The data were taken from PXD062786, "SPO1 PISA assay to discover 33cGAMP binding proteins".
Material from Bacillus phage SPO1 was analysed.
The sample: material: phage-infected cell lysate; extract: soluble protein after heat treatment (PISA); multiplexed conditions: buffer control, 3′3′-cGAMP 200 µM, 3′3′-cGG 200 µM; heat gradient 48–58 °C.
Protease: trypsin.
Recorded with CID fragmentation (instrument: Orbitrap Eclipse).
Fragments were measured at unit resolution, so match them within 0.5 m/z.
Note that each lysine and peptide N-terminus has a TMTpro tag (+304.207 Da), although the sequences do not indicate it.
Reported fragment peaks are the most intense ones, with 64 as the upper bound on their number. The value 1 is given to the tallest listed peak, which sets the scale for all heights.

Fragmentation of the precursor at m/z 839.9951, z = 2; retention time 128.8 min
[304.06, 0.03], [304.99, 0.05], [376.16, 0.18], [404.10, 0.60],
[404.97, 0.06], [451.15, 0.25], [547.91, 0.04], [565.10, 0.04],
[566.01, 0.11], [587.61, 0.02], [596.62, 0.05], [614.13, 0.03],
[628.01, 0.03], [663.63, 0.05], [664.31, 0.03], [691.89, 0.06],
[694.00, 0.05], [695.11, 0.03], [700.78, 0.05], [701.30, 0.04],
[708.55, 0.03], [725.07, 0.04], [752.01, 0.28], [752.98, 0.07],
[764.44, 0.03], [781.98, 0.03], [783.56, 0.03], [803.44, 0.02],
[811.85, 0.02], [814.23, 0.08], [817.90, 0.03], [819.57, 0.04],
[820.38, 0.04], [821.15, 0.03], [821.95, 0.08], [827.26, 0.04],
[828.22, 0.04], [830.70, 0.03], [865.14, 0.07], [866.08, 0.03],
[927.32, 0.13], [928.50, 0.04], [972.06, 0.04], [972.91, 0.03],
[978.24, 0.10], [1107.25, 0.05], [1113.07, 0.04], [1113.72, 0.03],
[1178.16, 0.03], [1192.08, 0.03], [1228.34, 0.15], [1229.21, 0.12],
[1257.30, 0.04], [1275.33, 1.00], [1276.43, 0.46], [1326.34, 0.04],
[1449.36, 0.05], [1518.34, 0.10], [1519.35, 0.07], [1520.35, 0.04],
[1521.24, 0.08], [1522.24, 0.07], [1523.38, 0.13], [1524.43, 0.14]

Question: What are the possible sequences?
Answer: VPAELIGEDK
Confidence in the match: high

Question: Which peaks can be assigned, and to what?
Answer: y1 451.15 | y2 566.01 | y3 695.11 | y4 752.01 | y5 865.14 | y6 978.24 | y7 1107.25 | y9 1275.33 | b1 404.10 | b5 814.23 | b6 927.32 | b9 1228.34 | y9-18 1257.30 | a1 376.16 | precursor-18^2 830.70 | b1 iso1 404.97 | y4 iso1 752.98 | y5 iso1 866.08 | b6 iso1 928.50 | b9 iso1 1229.21 | y9 iso1 1276.43

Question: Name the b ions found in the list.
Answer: b1, b5, b6 and b9.

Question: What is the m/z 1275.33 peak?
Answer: The annotation at m/z 1275.33 is y9, which stands for the last 9 residues (PAELIGEDK), charge 1+.